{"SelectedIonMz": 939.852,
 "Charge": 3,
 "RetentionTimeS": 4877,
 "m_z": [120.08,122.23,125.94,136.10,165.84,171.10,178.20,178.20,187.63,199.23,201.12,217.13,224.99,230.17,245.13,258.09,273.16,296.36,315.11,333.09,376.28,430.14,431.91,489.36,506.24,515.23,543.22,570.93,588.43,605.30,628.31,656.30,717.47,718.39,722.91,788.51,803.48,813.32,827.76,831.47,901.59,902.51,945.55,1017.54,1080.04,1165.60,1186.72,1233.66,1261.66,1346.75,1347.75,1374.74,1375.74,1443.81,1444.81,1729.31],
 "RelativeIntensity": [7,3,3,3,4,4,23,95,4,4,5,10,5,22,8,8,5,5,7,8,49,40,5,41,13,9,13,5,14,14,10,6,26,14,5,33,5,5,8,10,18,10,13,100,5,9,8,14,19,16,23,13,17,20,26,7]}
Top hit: SRFDVILADPFIPC[+57.0215]GDLLAEVLK[+229.1629], very strong, 99%
Modifications: carbamidomethylation on C14 and a TMT 6/10/11-plex tag on K23 | Elemental formula: C127[13C]4H210N29[15N]O36S | Calculated monoisotopic mass: 2816.5349 Da | Share of listed intensity explained: 71% | Taxon: Mus musculus | Precursor neutral mass: 2816.534 Da | Stretches of unproven order: S1-D4, P10-F11, G15-L17
Annotated peaks: [(120.08, "imm F"), (217.13, "internal PF-CO"), (230.17, "tag ion"), (245.13, "internal PF"), (258.09, "internal PC[+57.0215]"), (315.11, "internal PC[+57.0215]G"), (333.09, "internal C[+57.0215]GD"), (376.28, "y1"), (430.14, "internal PC[+57.0215]GD"), (489.36, "y2"), (506.24, "b4"), (543.22, "internal PC[+57.0215]GDL"), (588.43, "y3"), (605.30, "b5"), (717.47, "y4"), (718.39, "b6"), (788.51, "y5"), (803.48, "a7"), (831.47, "b7"), (901.59, "y6"), (902.51, "b8"), (1017.54, "b9"), (1186.72, "y9"), (1233.66, "a11"), (1261.66, "b11"), (1346.75, "y10"), (1347.75, "y10+i"), (1374.74, "b12"), (1375.74, "b12+i"), (1443.81, "y11"), (1444.81, "y11+i")]

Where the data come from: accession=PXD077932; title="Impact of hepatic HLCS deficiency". The sample under study is from Mus musculus. Enzyme: trypsin. Setup: Orbitrap Fusion Lumos, HCD.